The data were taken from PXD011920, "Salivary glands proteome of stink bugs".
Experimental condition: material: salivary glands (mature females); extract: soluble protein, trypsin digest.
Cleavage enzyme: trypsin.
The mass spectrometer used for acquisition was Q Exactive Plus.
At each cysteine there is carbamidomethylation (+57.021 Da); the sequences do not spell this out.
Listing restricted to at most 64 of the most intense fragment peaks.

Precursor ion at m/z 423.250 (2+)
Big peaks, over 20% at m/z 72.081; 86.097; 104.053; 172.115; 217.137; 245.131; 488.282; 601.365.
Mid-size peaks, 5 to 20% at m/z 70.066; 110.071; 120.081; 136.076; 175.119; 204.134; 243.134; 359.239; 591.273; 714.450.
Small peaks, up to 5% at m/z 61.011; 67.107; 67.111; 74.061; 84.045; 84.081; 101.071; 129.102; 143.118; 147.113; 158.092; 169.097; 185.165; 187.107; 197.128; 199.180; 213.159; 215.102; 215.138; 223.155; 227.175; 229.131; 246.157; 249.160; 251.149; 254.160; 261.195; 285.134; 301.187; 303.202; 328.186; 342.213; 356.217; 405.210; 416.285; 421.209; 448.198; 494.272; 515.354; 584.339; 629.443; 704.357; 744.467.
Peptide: MIIEIAR
ID confidence: fair, 80%
Alternatives: MLLELAR, speculative, 15%
Mass alone cannot separate the I and L versions.
Neutral mass: 844.485 Da
What each peak is (first sequence): y1 = 175.12, y2 = 246.16, y3 = 359.24, y4 = 488.28, y5 = 601.37, y5++ = 301.19, y6 = 714.45, b2 = 245.13, y1-NH3 = 158.09, y2-NH3 = 229.13, y3-NH3 = 342.21, y5-NH3 = 584.34, a2 = 217.14, internal II-CO = 199.18, internal IE-CO = 215.14, internal II = 227.18, internal IE = 243.13, internal IIE = 356.22, immonium E-H2O = 84.05, immonium L/I = 86.10, immonium M = 104.05
Likely interfering peptide: VDLVIVGK (2+, m/z 421.77): y1 = 147.11, y2 = 204.13, b2 = 215.10, y3 = 303.20, b3 = 328.19, y4 = 416.29, y5 = 515.35